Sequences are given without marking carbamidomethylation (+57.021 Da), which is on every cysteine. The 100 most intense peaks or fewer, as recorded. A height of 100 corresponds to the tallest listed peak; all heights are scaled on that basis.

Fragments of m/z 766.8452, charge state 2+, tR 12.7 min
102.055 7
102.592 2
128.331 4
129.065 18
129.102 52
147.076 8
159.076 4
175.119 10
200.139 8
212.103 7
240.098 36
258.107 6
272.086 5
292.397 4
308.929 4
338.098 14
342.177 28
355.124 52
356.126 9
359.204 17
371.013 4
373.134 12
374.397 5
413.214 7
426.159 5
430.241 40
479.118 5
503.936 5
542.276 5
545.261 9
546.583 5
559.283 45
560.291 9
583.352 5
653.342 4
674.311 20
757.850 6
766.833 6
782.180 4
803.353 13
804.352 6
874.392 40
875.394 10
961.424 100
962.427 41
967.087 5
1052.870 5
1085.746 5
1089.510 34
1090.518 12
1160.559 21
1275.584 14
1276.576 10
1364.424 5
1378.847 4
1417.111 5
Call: EQDAKSAEDEAPSR [99%]
Modifications: none; Elemental formula: C60H97N19O28; Calculated monoisotopic mass: 1531.6750 Da; Bonds covered: 11 of 13; Observed mass: 1531.676 Da; Residues the ladder does not order: E1-Q2, P12-S13
Peak assignments: 175.119 [y1] | 359.204 [y3] | 430.241 [y4] | 559.283 [y5] | 674.311 [y6] | 803.353 [y7] | 874.392 [y8] | 961.424 [y9] | 1089.510 [y10] | 545.261 [y10++] | 1160.559 [y11] | 1275.584 [y12] | 258.107 [b2] | 373.134 [b3] | 342.177 [y3-NH3] | 413.214 [y4-NH3] | 240.098 [b2-H2O] | 355.124 [b3-H2O] | 426.159 [b4-H2O] | 102.055 [a1] | 159.076 [int SA] | 200.139 [int AK] | 356.126 [b3-H2O 13C] | 560.291 [y5 13C] | 804.352 [y7 13C] | 875.394 [y8 13C] | 962.427 [y9 13C] | 1090.518 [y10 13C]

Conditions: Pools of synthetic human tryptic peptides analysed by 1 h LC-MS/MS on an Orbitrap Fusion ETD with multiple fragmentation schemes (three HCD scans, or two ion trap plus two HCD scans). Experimental condition: run type: standard. MS2 fragmentation method: HCD. Material: synthetic peptides.